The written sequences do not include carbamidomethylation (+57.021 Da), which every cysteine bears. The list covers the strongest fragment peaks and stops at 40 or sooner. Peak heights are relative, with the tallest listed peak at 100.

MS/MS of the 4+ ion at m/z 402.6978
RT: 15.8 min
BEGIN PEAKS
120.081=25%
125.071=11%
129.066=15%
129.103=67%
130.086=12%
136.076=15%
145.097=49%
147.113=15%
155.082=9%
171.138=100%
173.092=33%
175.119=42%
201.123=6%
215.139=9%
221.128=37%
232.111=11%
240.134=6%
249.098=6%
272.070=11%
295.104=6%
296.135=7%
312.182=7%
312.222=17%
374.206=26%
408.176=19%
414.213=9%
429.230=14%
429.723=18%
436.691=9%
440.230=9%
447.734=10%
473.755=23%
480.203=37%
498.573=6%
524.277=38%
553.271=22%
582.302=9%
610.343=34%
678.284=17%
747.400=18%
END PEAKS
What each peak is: 175.119 = y1 +R; 312.182 = y2 +H; 440.230 = y3 +Q; 610.343 = y5 +GL; 747.400 = y6 +H; 374.206 = y6^2+; 473.755 = y8^2+ +AQ; 524.277 = y9^2+ +T; 173.092 = b2 +TA; 429.723 = y7-NH3^2+; 155.082 = b2-H2O; 145.097 = a2
Best hit: TAECVTAQHGLQHR
Chance of being right: 99%
Chemical formula: C65H106N24O22S; Calculated mass: 1606.7634 Da; Explained intensity: 37%; Bonds covered: 8 of 13; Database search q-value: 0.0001; Source protein: Thrombospondin type-1 domain-containing protein 7B (THSD7B, Q9C0I4); Stretches of unproven order: T1-A2, E3-V5, A7-Q8, G10-L11

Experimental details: The study's record names Homo sapiens and Mus musculus. PSD fractionation (sucrose/Triton/deoxycholate) or antibody immunoprecipitation from cortex lysate; SDS-PAGE, gel slices trypsin-digested, peptides extracted, stage-tip desalting; nanoLC (EASY-nLC1200) on Q Exactive Plus Orbitrap. Conditions of this sample: strain: hiPSC-derived induced neurons; material: induced neurons; time: 3 weeks; extract: postsynaptic density fraction. Proteins were cut into peptides with trypsin. Fragmentation by HCD.